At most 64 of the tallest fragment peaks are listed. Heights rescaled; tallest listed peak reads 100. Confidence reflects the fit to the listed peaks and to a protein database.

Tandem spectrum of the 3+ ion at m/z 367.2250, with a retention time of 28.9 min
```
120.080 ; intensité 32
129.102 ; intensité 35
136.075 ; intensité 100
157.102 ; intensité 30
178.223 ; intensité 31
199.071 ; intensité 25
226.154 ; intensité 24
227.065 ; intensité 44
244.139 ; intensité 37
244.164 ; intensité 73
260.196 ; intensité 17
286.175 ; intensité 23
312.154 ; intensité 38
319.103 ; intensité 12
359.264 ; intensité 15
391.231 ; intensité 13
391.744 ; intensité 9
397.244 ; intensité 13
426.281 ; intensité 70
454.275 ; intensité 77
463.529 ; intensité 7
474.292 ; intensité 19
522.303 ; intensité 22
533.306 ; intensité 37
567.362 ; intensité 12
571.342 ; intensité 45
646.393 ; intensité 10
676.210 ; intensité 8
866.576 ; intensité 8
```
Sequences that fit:
* RSPIIAAFPK: very high
Elemental formula: C52H86N14O12 | Monoisotopic mass: 1098.6550 Da | Error: -1.6 ppm | Share of listed intensity explained: 47% | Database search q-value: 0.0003 | Observed mass: 1098.653 Da | Order not fixed by the main ion series: R1-S2, P3-I4, P9-K10
Marked peaks: y2 = 244.16, y3 = 391.23, y5 = 533.31, y6 = 646.39, b2 = 244.14, b4 = 454.28, b5 = 567.36, y1-H2O = 129.10, y2-H2O = 226.15, a4 = 426.28, immonium F = 120.08

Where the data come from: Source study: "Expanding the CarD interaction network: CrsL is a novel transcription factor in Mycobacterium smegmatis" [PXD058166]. Sample origin: Mycolicibacterium smegmatis. Experimental condition: material: cells; genotype: wild type (untagged); time: stationary phase (24 h); medium: Middlebrook 7H9 with 0.2% glycerol and 0.05% Tween 80; extract: anti-FLAG immunoprecipitation eluate. Enzymatic digestion was performed using trypsin. Tandem mass spectra were obtained on Orbitrap Fusion Lumos by means of HCD fragmentation.